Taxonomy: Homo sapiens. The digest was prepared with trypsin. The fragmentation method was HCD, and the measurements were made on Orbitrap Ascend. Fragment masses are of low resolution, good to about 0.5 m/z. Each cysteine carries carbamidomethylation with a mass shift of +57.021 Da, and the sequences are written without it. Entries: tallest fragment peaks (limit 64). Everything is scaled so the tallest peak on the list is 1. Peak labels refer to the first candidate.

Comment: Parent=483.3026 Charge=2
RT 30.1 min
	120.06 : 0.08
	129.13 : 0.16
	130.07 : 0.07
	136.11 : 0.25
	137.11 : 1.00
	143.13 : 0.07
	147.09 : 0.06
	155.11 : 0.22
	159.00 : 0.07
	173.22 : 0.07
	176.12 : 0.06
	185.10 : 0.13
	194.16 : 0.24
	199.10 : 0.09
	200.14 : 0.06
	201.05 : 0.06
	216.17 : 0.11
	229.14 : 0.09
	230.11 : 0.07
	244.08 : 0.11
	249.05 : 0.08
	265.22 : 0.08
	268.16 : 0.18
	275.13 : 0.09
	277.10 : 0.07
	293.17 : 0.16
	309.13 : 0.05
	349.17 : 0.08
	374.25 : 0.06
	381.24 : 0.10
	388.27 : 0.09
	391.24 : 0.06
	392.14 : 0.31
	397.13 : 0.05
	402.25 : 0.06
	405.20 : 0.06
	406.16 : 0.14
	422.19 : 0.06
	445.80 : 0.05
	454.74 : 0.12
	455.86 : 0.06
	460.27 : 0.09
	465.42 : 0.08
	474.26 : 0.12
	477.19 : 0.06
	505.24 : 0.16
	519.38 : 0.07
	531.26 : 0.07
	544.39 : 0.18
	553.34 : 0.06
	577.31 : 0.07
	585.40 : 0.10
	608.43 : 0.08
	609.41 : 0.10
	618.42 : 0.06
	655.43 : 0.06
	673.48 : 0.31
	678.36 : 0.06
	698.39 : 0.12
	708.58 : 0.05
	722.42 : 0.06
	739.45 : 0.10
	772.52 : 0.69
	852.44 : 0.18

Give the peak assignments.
[(155.11, "y(1) +K(+8.01)"), (268.16, "y(2) +L"), (381.24, "y(3) +L"), (544.39, "y(4) +Y"), (673.48, "y(5) +E"), (772.52, "y(6) +V"), (454.74, "y(7)²⁺ +K(+8.01)"), (194.16, "b(2) +GK(+8.01)"), (293.17, "b(3) +V"), (422.19, "b(4) +E"), (585.40, "b(5) +Y"), (698.39, "b(6) +L"), (137.11, "y(1)-H2O"), (655.43, "y(5)-H2O"), (176.12, "b(2)-H2O"), (275.13, "b(3)-H2O"), (405.20, "b(4)-NH3"), (265.22, "a(3)"), (474.26, "precursor-H2O²⁺"), (136.11, "imm. Y")]

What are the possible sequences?
1) GK(+8.01)VEYLLK(+8.01) (99%)

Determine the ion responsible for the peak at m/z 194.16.
m/z 194.16 is b(2): the first 2 residues (GK), charge 1+.

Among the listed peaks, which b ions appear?
b2, b3, b4, b5 and b6.

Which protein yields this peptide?
Chromobox protein homolog 1 (CBX1, P83916), residues 34 to 41.